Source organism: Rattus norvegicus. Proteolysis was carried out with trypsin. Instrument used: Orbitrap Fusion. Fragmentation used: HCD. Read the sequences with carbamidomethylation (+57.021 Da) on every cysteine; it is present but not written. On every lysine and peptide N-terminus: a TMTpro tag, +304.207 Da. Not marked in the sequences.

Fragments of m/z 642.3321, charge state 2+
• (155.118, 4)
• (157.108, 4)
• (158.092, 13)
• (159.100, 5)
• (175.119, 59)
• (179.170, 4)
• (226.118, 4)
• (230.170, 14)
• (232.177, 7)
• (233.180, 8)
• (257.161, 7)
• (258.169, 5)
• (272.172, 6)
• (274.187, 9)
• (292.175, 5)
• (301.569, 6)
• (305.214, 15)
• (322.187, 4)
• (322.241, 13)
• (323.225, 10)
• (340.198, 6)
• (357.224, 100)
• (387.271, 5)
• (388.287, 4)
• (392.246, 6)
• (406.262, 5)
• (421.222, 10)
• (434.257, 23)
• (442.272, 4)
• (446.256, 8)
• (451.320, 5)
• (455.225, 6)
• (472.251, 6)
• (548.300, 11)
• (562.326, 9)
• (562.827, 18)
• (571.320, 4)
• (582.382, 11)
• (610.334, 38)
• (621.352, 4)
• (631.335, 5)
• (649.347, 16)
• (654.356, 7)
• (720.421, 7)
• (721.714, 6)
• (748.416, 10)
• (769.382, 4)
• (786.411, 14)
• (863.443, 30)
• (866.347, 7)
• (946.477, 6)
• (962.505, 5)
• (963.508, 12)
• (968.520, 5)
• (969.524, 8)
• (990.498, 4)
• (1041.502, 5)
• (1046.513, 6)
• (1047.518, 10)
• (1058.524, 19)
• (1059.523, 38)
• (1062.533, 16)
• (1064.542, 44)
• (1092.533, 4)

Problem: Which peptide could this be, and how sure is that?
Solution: ENTVDM[Oxidation]VR
Estimated probability: 99%

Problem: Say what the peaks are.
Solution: y1+ 175.119 | y2+ 274.187 | y3+ 421.222 | b1+ 434.257 | b2+ 548.300 | b3+ 649.347 | b4+ 748.416 | b5+ 863.443 | y1-H2O+ 157.108 | y1-NH3+ 158.092 | y2-NH3+ 257.161 | y3-CH4SO+ 357.224 | y4-CH4SO+ 472.251 | y5-CH4SO+ 571.320 | y7-CH4SO+ 786.411 | b3-H2O+ 631.335 | b6-CH4SO+ 946.477 | a1+ 406.262 | a3+ 621.352 | a4+ 720.421 | p-CH4SO++ 610.334 | cleaved tag 305.214

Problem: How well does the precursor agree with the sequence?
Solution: The expected m/z is 642.3329, making the error -1.2 ppm.

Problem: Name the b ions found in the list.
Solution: b1, b2, b3, b4 and b5.

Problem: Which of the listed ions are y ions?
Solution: y1, y2 and y3.